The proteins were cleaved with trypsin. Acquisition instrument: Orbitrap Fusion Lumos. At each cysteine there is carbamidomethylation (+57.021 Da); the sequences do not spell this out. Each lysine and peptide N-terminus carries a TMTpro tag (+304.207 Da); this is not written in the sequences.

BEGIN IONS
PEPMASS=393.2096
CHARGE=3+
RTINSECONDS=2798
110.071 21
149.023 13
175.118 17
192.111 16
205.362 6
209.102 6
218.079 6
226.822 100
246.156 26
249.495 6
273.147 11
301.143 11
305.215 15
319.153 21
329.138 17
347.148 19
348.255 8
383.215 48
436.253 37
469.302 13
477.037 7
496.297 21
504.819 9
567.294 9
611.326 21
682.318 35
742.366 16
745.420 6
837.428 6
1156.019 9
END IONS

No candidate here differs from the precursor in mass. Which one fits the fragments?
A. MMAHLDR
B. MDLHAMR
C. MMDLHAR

Answer: C
Matched b and y fragment ions: 5 for A, 3 for B and 10 for C.

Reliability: 99%
Peak annotations: 175.118 is y1, 246.156 is y2, 383.215 is y3, 192.111 is y3++, 496.297 is y4, 611.326 is y5, 742.366 is y6, 436.253 is b1, 567.294 is b2, 682.318 is b3, 209.102 is internal-HA, 110.071 is immonium H, 305.215 is cleaved tag